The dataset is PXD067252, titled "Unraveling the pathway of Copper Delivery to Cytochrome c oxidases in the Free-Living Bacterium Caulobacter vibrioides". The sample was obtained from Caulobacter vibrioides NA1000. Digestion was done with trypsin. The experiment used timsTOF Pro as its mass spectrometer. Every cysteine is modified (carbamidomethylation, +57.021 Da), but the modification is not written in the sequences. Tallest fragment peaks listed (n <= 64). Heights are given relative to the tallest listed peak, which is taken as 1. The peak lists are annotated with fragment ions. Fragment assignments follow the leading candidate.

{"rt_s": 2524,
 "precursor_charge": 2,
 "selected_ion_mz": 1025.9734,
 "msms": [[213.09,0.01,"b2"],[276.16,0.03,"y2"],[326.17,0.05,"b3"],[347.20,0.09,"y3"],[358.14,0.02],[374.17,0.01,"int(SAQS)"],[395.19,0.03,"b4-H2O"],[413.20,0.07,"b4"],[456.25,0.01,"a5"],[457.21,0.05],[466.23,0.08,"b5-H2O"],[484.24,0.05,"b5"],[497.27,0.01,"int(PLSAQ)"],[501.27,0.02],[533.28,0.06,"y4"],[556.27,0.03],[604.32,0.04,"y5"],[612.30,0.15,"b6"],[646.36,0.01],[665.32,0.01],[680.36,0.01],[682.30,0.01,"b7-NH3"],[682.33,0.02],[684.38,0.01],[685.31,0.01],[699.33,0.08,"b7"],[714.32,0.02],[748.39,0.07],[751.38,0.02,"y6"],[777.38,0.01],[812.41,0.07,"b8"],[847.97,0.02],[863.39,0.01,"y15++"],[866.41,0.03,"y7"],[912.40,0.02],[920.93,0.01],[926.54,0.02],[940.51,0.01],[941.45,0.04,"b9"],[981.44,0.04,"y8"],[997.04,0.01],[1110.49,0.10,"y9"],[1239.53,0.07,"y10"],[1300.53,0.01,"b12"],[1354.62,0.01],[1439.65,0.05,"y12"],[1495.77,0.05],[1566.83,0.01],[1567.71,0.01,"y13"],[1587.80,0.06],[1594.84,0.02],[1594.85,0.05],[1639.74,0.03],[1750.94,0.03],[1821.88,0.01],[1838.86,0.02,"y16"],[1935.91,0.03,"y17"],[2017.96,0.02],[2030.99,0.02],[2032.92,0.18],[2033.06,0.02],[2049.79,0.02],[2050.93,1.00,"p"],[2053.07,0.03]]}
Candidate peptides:
  DPLSAQSLEEDDFAWATR: 99%
Chemical formula: C89H131N23O33
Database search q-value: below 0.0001
Species: Caulobacter vibrioides